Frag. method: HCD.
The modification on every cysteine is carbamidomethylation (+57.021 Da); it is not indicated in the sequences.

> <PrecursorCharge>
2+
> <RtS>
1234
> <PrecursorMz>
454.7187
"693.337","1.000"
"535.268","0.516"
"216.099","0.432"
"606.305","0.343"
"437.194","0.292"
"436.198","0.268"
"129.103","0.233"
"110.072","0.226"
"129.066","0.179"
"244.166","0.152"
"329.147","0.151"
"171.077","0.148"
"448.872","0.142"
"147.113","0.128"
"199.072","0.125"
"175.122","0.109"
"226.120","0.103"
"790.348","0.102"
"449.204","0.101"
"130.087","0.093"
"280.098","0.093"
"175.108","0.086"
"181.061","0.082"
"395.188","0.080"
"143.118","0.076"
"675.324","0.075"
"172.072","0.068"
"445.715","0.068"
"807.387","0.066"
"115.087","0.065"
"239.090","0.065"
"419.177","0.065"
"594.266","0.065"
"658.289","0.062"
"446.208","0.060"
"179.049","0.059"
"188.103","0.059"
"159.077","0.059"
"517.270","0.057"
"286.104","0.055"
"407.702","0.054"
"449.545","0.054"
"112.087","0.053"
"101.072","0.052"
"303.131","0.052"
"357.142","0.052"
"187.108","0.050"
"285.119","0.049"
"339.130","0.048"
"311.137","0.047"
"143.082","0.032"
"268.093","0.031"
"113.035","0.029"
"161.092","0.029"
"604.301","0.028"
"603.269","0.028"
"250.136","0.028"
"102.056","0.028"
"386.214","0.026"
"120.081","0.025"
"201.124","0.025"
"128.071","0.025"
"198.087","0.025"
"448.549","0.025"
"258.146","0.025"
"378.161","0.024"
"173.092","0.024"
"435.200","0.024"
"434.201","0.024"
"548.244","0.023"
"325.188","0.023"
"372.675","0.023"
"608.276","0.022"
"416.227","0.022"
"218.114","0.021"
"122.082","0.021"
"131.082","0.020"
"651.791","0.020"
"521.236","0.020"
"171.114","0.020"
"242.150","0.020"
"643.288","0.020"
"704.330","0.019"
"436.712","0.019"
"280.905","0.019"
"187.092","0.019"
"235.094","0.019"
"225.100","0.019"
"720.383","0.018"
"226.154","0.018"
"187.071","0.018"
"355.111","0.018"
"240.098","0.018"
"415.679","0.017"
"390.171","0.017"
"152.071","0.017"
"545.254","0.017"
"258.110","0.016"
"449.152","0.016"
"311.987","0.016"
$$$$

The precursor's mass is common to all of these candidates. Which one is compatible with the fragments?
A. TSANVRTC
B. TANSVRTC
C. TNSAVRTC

C
Totals of matched b and y ions: 5 for A, 6 for B and 9 for C.

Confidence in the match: high
Explained peaks:
- imm R-NH3, 112.09
- int(SA-CO), 131.08
- int(AV-CO), 143.12
- int(SA), 159.08
- int(AV), 171.11
- y1, 179.05
- a2, 188.10
- b2-H2O, 198.09
- b2-NH3, 199.07
- b2, 216.10
- int(SAV), 258.15
- y2, 280.10
- b3-H2O, 285.12
- b3-NH3, 286.10
- b3, 303.13
- b4-NH3, 357.14
- y7-H2O(2+), 395.19
- y3-NH3, 419.18
- y3, 436.20
- precursor-H2O(2+), 445.72
- precursor-NH3(2+), 446.21
- y4, 535.27
- y5, 606.31
- y6-H2O, 675.32
- y6, 693.34
- y7-NH3, 790.35
- y7, 807.39